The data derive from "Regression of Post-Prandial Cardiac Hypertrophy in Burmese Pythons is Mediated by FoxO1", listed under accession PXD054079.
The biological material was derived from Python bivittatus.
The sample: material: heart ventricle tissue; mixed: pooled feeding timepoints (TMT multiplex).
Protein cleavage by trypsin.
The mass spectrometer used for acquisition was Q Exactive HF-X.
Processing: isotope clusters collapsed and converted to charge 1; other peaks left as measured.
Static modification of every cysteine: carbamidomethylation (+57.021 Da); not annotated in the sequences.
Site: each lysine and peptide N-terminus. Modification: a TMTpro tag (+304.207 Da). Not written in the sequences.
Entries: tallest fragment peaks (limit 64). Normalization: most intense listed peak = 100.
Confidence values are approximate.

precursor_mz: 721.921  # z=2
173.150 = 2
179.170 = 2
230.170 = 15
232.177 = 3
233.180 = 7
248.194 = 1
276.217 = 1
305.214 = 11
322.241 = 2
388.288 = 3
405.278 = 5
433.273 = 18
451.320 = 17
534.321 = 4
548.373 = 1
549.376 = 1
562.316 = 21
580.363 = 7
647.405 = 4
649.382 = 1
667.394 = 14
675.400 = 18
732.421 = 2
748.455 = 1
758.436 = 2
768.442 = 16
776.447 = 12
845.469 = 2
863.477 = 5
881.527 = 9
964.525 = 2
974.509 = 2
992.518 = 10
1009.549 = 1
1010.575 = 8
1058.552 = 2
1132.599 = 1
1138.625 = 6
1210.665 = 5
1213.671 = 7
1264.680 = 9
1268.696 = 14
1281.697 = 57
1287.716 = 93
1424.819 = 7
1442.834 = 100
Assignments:
451.320,y1 +K
580.363,y2 +E
667.394,y3 +S
768.442,y4 +T
881.527,y5 +L
1010.575,y6 +E
433.273,b1 +Q
562.316,b2 +E
675.400,b3 +L
776.447,b4 +T
863.477,b5 +S
992.518,b6 +E
649.382,y3-H2O
758.436,b4-H2O
845.469,b5-H2O
974.509,b6-H2O
405.278,a1
534.321,a2
647.405,a3
748.455,a4
964.525,a6
1442.834,parent
305.214,whole tag
Hits:
1. QELTSEK, 0.99
Chemical formula: C50[13C]14H109N11[15N]4O21; Explained intensity: 54%; Cleavages seen: 6 of 6; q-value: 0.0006; Measured neutral mass: 1441.827 Da